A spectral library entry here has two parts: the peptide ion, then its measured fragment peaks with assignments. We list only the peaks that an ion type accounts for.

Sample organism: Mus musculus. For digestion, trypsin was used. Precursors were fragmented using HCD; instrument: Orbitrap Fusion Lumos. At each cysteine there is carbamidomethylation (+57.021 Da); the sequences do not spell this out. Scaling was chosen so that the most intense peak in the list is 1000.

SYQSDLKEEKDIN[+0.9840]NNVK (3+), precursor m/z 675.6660
223.108;1000 "a2", 879.450;305 "y15-NH3++", 824.430;295 "y14++ isotope", 823.931;264 "y14++", 888.459;200 "y15++ isotope"
251.103;170 "b2", 878.954;168 "y15-H2O++", 887.960;166 "y15++", 136.075;105 "Imm-Y", 722.898;99 "y12++"
817.421;97 "y7", 474.270;95 "y4", 589.302;90 "y5", 702.385;86 "y6", 666.352;77 "y11++"
147.112;73 "y1", 780.415;56 "y13++", 130.086;55 "y1-NH3", 814.918;53 "y14-H2O++", 331.126;51 "internal QSD"
379.164;49 "b3", 1074.553;48 "y9"
Estimated confidence: 90%
Could also be: SYQSDLKEEKDINN[+0.9840]NVK | 5%

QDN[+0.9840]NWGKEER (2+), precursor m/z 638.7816
630.274;1000 "precursor-NH3++", 629.777;554 "precursor-H2O++", 618.322;479 "y5", 304.161;235 "y2", 804.401;215 "y6"
433.203;167 "y3", 175.118;141 "y1", 1033.472;116 "y8", 918.444;112 "y7", 159.091;103 "Imm-W"
459.725;70 "y7++", 517.239;66 "y8++", 402.704;61 "y6++", 456.137;59 "b4-NH3", 642.213;51 "b5-NH3"
561.303;49 "y4", 244.092;47 "b2", 574.754;46 "y9++", 341.108;45 "b3-H2O", 226.081;40 "b2-H2O"
227.065;39 "b2-NH3", 956.377;37 "b8-NH3"
Estimated confidence: 98%

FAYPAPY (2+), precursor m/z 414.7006
279.134;1000 "y2", 136.075;841 "Imm-Y", 120.080;655 "Imm-F", 219.112;311 "b2", 261.123;250 "y2-H2O"
332.160;236 "y3-H2O", 382.176;152 "b3", 479.229;150 "b4", 191.117;147 "a2", 182.080;116 "y1"
Estimated confidence: 98%